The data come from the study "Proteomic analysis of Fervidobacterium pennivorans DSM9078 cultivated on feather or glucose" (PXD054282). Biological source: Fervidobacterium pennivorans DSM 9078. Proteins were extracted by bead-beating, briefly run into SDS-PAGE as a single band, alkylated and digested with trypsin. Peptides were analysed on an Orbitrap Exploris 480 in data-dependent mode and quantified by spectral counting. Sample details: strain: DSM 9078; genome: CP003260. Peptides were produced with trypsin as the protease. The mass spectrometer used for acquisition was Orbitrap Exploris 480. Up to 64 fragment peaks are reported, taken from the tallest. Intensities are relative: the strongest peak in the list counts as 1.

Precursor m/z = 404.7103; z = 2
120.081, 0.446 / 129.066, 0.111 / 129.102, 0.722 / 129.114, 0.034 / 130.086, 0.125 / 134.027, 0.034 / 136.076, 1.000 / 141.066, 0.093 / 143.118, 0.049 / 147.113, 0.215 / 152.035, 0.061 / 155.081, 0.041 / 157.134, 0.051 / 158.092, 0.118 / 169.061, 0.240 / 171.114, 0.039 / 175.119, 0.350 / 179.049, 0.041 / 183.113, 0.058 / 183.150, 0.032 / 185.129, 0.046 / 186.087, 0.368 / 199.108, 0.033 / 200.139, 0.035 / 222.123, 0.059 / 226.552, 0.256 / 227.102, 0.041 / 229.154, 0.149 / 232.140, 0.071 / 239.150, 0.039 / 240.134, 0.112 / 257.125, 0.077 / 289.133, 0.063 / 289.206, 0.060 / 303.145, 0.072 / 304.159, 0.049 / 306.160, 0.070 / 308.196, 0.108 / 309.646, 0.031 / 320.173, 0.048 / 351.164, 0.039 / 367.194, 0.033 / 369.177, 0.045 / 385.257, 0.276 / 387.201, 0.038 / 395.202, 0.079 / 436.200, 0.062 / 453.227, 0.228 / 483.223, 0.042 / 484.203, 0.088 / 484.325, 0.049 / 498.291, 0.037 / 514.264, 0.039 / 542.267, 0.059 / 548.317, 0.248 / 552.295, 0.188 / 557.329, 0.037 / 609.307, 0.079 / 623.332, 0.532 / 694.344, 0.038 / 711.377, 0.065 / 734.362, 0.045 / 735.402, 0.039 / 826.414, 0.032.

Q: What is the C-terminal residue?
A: R = arginine.

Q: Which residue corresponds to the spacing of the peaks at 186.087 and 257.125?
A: The residue matching the gap of 71.038 is alanine (A), residue mass 71.037.

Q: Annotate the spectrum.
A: 175.119 [y1] | 306.160 [y2] | 453.227 [y3] | 552.295 [y4] | 623.332 [y5] | 186.087 [b2] | 257.125 [b3] | 289.133 [y2-NH3] | 436.200 [y3-NH3] | 734.362 [y6-NH3] | 169.061 [b2-NH3] | 158.092 [a2] | 120.081 [Imm-F] | 129.114 [Imm-R]

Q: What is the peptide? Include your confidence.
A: GQAVFMR
Posterior probability: 0.99

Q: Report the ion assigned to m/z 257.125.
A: The ion at m/z 257.125 is b3, corresponding to the first 3 residues (GQA), charge 1+.

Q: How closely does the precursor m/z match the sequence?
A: Expected m/z 404.7103; deviation -0.1 ppm.

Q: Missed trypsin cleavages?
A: There are none.